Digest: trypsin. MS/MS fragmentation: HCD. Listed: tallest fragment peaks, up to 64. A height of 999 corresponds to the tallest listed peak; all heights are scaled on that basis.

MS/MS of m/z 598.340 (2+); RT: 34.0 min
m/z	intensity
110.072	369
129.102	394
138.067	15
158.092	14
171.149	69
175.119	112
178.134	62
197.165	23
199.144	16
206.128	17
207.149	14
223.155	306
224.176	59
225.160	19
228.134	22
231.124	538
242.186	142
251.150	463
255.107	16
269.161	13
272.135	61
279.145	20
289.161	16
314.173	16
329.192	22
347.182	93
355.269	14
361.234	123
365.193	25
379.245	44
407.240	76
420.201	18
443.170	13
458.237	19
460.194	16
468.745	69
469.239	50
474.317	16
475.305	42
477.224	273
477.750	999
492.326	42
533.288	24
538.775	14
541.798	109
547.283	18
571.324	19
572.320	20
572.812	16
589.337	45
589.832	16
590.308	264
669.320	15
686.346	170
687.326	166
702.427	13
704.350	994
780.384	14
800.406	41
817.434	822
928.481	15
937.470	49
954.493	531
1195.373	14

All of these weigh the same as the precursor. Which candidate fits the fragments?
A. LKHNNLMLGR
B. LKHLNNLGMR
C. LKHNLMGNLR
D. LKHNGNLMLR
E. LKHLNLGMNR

It is E, LKHLNLGMNR. For the b and y ions, the match counts are 8 for A, 10 for B, 8 for C, 7 for D and 13 for E.

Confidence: 99%
Marked peaks: 110.07: immonium H; 158.09: y1-NH3; 175.12: y1; 223.16: internal HL-CO; 224.18: b2-H2O; 225.16: b2-NH3; 228.13: internal LN; 242.19: b2; 251.15: internal HL; 272.14: y2-NH3; 289.16: y2; 361.23: b3-H2O; 365.19: internal HLN; 379.25: b3; 420.20: y3; 460.19: y4-NH3; 469.24: y8-NH3^2+; 474.32: b4-H2O; 475.31: b4-NH3; 477.22: y4; 477.75: y8^2+; 492.33: b4; 533.29: y9-NH3^2+; 541.80: y9^2+; 589.34: parent-H2O^2+; 589.83: parent-NH3^2+; 590.31: y5; 687.33: y6-NH3; 702.43: b6-NH3; 704.35: y6; 800.41: y7-NH3; 817.43: y7; 937.47: y8-NH3; 954.49: y8